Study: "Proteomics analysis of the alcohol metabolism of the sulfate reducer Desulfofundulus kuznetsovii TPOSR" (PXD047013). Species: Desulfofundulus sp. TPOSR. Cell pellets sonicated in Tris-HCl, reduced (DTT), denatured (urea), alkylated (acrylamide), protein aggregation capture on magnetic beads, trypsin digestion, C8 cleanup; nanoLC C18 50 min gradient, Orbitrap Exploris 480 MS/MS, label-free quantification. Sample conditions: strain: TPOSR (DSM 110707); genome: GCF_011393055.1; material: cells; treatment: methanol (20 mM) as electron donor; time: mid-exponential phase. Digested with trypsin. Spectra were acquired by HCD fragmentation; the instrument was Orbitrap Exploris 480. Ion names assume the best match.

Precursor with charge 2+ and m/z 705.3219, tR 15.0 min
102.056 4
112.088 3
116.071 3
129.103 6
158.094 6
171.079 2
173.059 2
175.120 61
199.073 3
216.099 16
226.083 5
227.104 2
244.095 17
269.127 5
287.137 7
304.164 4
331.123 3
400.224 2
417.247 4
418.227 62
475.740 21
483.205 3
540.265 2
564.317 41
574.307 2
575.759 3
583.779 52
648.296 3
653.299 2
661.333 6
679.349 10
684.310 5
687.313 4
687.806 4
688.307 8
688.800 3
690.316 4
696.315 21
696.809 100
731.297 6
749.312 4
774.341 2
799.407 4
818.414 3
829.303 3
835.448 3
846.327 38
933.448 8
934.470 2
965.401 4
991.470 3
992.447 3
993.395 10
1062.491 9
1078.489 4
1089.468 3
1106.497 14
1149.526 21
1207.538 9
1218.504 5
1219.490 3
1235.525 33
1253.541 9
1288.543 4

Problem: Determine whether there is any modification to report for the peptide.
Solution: Modifications to report: none.

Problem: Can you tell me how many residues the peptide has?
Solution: Its length is 11 residues.

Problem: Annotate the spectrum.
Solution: 102.056 immonium E, 112.088 immonium R-NH3, 158.094 y(1)-NH3, 175.120 y(1), 216.099 a(2), 226.083 b(2)-H2O, 244.095 b(2), 287.137 y(2)-NH3, 304.164 y(2), 331.123 b(3), 400.224 y(3)-NH3, 417.247 y(3), 418.227 y(6)^2+, 475.740 y(7)^2+, 540.265 y(8)^2+, 564.317 y(4), 583.779 y(9)^2+, 648.296 y(10)^2+, 661.333 y(5)-H2O, 679.349 y(5), 696.315 parent-H2O^2+, 696.809 parent-NH3^2+, 731.297 b(6), 818.414 y(6)-NH3, 829.303 b(7)-NH3, 835.448 y(6), 846.327 b(7), 933.448 y(7)-NH3, 965.401 a(8), 993.395 b(8), 1062.491 y(8)-NH3, 1149.526 y(9)-NH3, 1218.504 b(10)-NH3, 1235.525 b(10)

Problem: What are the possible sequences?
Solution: NESEDRDFIER (confident)